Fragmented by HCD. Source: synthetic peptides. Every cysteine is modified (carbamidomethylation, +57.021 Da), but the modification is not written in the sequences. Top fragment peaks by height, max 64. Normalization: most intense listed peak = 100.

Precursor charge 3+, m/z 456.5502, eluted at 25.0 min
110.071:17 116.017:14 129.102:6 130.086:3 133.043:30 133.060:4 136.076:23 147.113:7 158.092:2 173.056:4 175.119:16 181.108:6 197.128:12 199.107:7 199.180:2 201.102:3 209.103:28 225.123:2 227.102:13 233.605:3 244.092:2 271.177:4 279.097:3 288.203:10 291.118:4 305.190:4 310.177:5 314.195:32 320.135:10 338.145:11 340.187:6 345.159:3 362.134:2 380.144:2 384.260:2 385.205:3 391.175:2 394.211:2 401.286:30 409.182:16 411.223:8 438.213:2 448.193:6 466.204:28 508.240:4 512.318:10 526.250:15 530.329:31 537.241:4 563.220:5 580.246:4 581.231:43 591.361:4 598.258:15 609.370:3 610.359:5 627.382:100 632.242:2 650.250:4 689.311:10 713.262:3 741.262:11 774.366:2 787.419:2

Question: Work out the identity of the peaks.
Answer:
m/z 175.119: y1 +R
m/z 288.203: y2 +L
m/z 401.286: y3 +I
m/z 530.329: y4 +E
m/z 627.382: y5 +P
m/z 314.195: y5^2+
m/z 787.419: y6 +C
m/z 394.211: y6^2+
m/z 209.103: b2 +HA
m/z 338.145: b3 +E
m/z 409.182: b4 +A
m/z 466.204: b5 +G
m/z 233.605: b5^2+
m/z 581.231: b6 +D
m/z 291.118: b6^2+
m/z 741.262: b7 +C
m/z 158.092: y1-NH3
m/z 271.177: y2-NH3
m/z 384.260: y3-NH3
m/z 512.318: y4-H2O
m/z 609.370: y5-H2O
m/z 610.359: y5-NH3
m/z 305.190: y5-H2O^2+
m/z 385.205: y6-H2O^2+
m/z 320.135: b3-H2O
m/z 391.175: b4-H2O
m/z 448.193: b5-H2O
m/z 563.220: b6-H2O
m/z 181.108: a2
m/z 438.213: a5
m/z 713.262: a7
m/z 173.056: int GD
m/z 199.107: int PE-CO
m/z 227.102: int PE
m/z 244.092: int AGD
m/z 340.187: int PEI
m/z 110.071: immonium H
m/z 133.043: immonium C(cam)

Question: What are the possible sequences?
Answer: {"HAEAGDCPEILR": 0.99}

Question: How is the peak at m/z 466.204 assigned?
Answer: That peak, m/z 466.204, is b5: the first 5 residues (HAEAG), charge 1+.